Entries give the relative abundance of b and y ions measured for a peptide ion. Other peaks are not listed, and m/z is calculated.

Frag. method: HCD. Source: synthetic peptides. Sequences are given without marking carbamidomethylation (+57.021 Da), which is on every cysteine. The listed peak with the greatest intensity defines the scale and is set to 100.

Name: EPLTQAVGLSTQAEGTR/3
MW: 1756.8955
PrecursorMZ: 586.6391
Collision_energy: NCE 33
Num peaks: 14
175.119 92 y1
331.167 6 y6++
333.188 36 y3
381.691 6 y7++
462.231 39 y4
533.268 100 y5
569.293 10 b5
640.330 26 b6
661.326 52 y6
739.398 9 b7
762.374 35 y7
796.420 23 b8
849.406 50 y8
1019.512 20 y10

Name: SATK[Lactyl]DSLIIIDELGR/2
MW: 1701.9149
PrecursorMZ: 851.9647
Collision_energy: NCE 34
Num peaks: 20
159.076 12 b2
175.119 14 y1
232.140 11 y2
260.124 5 b3
345.224 16 y3
460.240 4 b4
474.267 33 y4
575.267 8 b5
589.294 32 y5
662.299 4 b6
702.378 48 y6
775.383 6 b7
815.462 93 y7
888.467 4 b8
928.546 90 y8
1041.630 32 y9
1128.662 68 y10
1243.689 100 y11
1443.805 17 y12
1544.853 5 y13

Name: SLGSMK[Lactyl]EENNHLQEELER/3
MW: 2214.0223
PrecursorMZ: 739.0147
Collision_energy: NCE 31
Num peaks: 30
175.119 62 y1
201.123 84 b2
209.126 9 y3++
258.145 24 b3
304.162 22 y2
345.177 42 b4
402.198 1 y6++
417.246 13 y3
476.217 11 b5
527.270 26 y8++
546.288 15 y4
584.291 17 y9++
641.313 15 y10++
675.331 24 y5
705.834 9 y11++
770.355 39 y12++
770.857 15 b13++
803.389 20 y6
870.413 25 y13++
899.899 2 b15++
935.934 24 y14++
956.441 4 b16++
979.450 39 y15++
1007.960 100 y16++
1053.532 21 y8
1167.575 8 y9
1281.618 2 y10
1299.563 3 b11
1410.661 6 y11
1539.703 2 y12

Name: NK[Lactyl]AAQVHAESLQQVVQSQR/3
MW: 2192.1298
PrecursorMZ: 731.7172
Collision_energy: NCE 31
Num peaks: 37
175.119 44 y1
303.178 7 y2
309.172 3 y5++
315.166 100 b2
386.203 39 b3
390.210 36 y3
411.217 7 b7++
446.735 1 b8++
457.241 13 b4
511.257 1 b9++
518.268 23 y4
554.773 25 b10++
611.315 1 b11++
617.337 67 y5
675.344 16 b12++
684.367 14 b6
716.405 46 y6
755.392 27 y13++
788.908 3 b14++
804.926 1 y14++
844.464 44 y7
868.956 2 y15++
904.474 19 y16++
939.993 54 y17++
972.522 18 y8
1010.016 2 b18++
1021.506 7 b9
1040.051 6 y18++
1085.606 10 y9
1108.538 23 b10
1172.638 7 y10
1221.622 5 b11
1301.681 10 y11
1349.681 2 b12
1372.718 18 y12
1509.777 10 y13
1608.845 2 y14

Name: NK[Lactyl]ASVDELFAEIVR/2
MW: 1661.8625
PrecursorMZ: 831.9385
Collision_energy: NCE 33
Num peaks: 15
175.119 16 y1
274.187 5 y2
315.166 91 b2
386.203 32 b3
387.271 9 y3
473.235 5 b4
516.314 6 y4
587.351 12 y5
734.420 22 y6
847.504 19 y7
976.546 28 y8
1091.573 56 y9
1190.642 29 y10
1277.674 79 y11
1348.711 100 y12

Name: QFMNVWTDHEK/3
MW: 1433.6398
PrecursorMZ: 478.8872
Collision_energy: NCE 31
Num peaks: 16
147.113 23 y1
207.111 4 y3++
276.134 23 b2
315.148 19 y5++
407.175 7 b3
408.188 8 y6++
413.214 88 y3
457.722 10 y7++
514.743 2 y8++
521.218 15 b4
528.241 19 y4
620.286 7 b5
629.289 100 y5
815.368 65 y6
914.437 11 y7
1028.480 3 y8

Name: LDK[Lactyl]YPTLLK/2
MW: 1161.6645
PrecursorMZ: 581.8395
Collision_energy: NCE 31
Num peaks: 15
147.113 97 y1
229.118 63 b2
260.197 35 y2
373.281 14 y3
429.234 52 b3
467.784 17 y7++
474.329 8 y4
525.297 1 y8++
571.381 100 y5
592.298 11 b4
689.350 8 b5
734.445 42 y6
790.398 5 b6
934.561 18 y7
1049.588 35 y8